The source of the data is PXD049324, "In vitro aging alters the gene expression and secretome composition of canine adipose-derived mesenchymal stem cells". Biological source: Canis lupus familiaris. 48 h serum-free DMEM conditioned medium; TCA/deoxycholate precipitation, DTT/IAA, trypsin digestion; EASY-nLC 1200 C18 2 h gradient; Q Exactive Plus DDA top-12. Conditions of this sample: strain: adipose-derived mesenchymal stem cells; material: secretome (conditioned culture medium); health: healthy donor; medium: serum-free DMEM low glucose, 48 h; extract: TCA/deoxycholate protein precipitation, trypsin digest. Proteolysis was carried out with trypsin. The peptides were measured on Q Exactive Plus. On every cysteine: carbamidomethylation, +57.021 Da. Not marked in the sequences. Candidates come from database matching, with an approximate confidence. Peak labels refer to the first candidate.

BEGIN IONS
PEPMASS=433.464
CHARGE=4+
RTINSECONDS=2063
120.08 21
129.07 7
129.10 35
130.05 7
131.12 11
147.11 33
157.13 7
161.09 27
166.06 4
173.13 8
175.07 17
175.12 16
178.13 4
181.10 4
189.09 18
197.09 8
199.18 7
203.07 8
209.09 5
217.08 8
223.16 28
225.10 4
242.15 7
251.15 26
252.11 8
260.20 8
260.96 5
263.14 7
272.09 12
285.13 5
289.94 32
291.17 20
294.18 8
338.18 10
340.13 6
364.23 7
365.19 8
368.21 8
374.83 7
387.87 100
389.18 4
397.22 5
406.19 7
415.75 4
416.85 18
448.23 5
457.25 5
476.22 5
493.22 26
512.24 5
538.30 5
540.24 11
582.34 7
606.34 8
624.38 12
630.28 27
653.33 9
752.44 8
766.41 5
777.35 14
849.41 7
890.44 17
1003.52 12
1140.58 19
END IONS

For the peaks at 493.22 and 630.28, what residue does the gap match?
The two peaks differ by 137.06; this matches histidine (H), residue mass 137.06.

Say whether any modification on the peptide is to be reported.
No.

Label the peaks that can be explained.
imm(F) 120.08; y1-H2O 129.10; y1 147.11; a2 161.09; b2 189.09; y3 291.17; internal-SLH 338.18; internal-HSD 340.13; internal-LHI 364.23; y7 2+ 389.18; y4 406.19; y5 493.22; y6 630.28; y7 777.35; y8 890.44; y9 1003.52; y10 1140.58

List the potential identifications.
STDSSLHILFHSDGSK (prob. 99%)